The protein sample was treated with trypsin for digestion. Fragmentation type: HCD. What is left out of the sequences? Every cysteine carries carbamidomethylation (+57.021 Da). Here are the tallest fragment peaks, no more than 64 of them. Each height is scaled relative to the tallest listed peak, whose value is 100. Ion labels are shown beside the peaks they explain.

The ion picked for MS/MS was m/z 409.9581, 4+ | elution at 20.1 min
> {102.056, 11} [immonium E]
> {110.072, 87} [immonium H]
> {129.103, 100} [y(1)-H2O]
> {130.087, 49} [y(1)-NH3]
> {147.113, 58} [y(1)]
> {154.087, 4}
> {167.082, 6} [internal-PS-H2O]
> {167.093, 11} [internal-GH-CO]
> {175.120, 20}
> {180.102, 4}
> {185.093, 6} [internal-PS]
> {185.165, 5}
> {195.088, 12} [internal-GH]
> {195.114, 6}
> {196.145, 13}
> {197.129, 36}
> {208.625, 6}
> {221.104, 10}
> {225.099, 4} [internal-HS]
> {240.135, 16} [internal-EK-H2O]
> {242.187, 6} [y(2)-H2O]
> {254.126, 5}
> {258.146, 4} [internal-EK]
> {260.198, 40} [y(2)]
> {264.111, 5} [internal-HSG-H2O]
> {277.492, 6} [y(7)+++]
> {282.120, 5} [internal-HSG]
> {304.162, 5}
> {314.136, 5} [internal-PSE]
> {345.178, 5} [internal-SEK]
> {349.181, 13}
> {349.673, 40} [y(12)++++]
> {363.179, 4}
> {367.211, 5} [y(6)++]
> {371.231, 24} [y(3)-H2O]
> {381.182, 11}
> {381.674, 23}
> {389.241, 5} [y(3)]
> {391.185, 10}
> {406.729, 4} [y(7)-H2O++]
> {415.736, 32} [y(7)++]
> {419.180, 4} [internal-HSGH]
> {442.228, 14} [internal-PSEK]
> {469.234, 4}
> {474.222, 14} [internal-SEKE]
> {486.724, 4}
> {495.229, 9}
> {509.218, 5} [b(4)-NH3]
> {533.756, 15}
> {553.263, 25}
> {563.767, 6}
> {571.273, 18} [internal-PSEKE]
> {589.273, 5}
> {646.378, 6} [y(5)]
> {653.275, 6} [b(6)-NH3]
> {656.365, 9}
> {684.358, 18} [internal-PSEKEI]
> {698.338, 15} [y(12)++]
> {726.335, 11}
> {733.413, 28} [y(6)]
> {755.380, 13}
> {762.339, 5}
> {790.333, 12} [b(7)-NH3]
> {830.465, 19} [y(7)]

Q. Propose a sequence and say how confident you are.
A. {"QLM(+15.99)HSGHPSEKEIK": 0.99}